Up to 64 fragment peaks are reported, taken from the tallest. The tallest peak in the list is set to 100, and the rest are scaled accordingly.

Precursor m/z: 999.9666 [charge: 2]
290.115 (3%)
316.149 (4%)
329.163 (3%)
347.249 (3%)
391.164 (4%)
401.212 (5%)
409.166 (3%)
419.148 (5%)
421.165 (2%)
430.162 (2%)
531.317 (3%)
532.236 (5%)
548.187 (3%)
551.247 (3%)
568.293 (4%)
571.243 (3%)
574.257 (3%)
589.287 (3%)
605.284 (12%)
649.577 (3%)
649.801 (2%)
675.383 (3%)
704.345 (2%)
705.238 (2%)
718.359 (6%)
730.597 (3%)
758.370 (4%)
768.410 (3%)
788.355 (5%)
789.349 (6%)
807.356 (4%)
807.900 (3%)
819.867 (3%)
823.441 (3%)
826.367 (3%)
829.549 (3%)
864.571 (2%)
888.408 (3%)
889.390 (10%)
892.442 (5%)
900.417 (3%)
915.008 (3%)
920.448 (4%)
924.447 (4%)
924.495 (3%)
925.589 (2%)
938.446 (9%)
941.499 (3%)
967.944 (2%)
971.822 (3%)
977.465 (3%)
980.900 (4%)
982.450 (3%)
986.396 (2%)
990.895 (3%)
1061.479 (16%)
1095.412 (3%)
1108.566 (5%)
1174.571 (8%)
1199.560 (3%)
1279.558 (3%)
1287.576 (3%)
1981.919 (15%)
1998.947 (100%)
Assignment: EGSYLFQLTATGSDQPER
Probability correct: 90%
Mods: none | Molecular formula: C86H131N23O32 | Precursor error: -7.2 ppm | Protein: Kunitz-type protease inhibitor 1 (SPINT1, Q2KJJ7) | Species: Bos taurus
Fragment annotation: y3 401.212, b4-H2O 419.148, b5-H2O 532.236, y7 788.355, b7-H2O 807.356, y8 889.390, b8-H2O 920.448, b8 938.446, y10 1061.479, y11 1174.571

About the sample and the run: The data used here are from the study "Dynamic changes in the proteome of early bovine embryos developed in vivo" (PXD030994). Organism of origin: Bos taurus. The sample: strain: Holstein (donor dams); material: pooled embryos; setting: developed in vivo; time: blastocyst. The proteins had been digested by trypsin. The mass spectrometer used for acquisition was timsTOF Pro.